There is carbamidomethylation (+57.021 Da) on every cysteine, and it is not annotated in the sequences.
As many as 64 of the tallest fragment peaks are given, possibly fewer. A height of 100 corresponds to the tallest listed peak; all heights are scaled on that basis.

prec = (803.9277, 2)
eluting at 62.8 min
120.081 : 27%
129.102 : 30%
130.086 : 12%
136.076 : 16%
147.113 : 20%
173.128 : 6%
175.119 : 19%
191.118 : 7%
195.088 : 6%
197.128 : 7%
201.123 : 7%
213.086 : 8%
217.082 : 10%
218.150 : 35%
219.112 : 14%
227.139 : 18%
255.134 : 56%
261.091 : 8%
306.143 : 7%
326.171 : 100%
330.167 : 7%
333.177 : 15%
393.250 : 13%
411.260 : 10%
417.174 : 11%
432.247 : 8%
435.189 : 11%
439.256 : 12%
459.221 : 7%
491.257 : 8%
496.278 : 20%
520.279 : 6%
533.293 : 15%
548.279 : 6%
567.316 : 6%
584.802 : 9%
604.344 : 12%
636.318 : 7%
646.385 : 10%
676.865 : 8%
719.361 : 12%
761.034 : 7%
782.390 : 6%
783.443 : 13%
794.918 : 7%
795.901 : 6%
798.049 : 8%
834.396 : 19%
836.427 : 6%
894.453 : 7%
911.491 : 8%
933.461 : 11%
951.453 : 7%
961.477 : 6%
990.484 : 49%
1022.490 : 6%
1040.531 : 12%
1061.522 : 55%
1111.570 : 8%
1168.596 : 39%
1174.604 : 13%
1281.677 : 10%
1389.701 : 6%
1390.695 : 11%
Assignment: (+26)-LDALGAEQHLTVDAK
Reliability: 90%
Not ruled out: none found
Modified residues: an acetaldehyde adduct on the N-terminus | Theoretical neutral mass: 1605.8362 Da | Intensity explained: 53% | Backbone bonds with an ion: 13 of 14 | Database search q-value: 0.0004 | Protein match: ADP-sugar pyrophosphatase (Nudt5, Q9JKX6) | Location: 181-195 | Measured neutral mass: 1605.841 Da | Order not fixed by the main ion series: L1-D2
Peak identities: y1 147.113; y2 218.150; y3 333.177; y4 432.247; y5 533.293; y6 646.385; y7 783.443; y8 911.491; y9 1040.531; y10 1111.570; y11 1168.596; y11^2 584.802; y12 1281.677; y13^2 676.865; b2 255.134; b3 326.171; b4 439.256; b5 496.278; b6 567.316; b9 961.477; b13 1389.701; y1-H2O 129.102; y1-NH3 130.086; y2-NH3 201.123; a2 227.139; a4 411.260; precursor-H2O^2 794.918

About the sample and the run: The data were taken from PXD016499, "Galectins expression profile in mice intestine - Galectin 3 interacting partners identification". Source organism: Mus musculus. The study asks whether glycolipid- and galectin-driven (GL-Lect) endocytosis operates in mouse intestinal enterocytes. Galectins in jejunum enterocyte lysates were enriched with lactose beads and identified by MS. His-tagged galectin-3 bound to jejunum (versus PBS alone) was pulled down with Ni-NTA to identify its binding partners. Sample details: strain: C57BL/6; material: jejunum enterocytes. Protein cleavage by trypsin. Peptides were fragmented with HCD.